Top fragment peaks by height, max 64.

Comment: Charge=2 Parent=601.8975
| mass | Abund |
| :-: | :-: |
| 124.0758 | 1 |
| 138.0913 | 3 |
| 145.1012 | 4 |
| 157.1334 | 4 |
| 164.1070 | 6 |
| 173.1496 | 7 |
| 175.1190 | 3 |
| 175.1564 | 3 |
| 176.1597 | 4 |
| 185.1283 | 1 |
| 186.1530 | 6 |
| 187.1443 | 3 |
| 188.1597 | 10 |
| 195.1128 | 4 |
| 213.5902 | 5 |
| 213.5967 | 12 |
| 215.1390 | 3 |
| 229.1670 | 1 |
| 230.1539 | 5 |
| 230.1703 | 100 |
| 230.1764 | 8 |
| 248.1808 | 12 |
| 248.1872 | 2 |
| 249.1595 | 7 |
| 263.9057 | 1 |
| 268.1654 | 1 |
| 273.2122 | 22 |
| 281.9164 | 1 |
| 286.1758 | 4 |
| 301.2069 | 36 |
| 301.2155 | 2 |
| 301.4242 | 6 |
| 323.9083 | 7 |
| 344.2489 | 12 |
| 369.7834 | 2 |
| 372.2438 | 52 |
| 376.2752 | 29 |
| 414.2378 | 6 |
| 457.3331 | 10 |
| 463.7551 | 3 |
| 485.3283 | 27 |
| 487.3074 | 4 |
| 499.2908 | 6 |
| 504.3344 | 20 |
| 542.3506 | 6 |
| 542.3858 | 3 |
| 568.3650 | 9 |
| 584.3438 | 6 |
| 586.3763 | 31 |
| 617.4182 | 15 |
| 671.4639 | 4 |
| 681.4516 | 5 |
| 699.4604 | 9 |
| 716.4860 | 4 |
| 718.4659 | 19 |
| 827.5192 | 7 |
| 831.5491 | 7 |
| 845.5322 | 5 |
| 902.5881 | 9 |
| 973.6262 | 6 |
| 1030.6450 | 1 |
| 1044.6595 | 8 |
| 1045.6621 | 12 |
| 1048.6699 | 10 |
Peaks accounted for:
157.13 → int. AI-CO
185.13 → int. AI
187.14 → int. IT-CO
215.14 → int. IT
230.17 → intact tag
268.17 → int. AIT-H2O
273.21 → a1
286.18 → int. AIT
301.21 → b1
344.25 → a2
372.24 → b2
376.28 → y1
457.33 → a3
485.33 → b3
487.31 → y2-NH3
504.33 → y2
568.37 → b4-H2O
586.38 → b4
617.42 → y3
671.46 → a5
681.45 → b5-H2O
699.46 → b5
718.47 → y4
827.52 → b6
831.55 → y5
902.59 → y6
Rank 1: [TMT6plex]-AAITLQK[TMT6plex]
Probability correct: 0.99
Mods: a TMT 6/10/11-plex tag on the N-terminus and a TMT 6/10/11-plex tag on K7 | Calculated mass: 1201.7800 Da | Precursor error: +0.4 ppm | Cleavages seen: 6 of 6 | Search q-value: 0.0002 | From protein: SID1 transmembrane family member 1 (Sidt1, Q6AXF6) | Protein's organism: Mus musculus | Stretches of unproven order: none

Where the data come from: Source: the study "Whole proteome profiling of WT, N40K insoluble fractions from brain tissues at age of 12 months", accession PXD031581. Source species: Mus musculus. Conditions of this sample: run type: fraction series; material: hippocampus; time: 12 months of age; extract: RIPA-insoluble fraction (8 M urea, 2% SDS); tmt mix: wild type and N40K transgenic; fraction: 25. Enzyme: trypsin. Acquired on Q Exactive HF with HCD.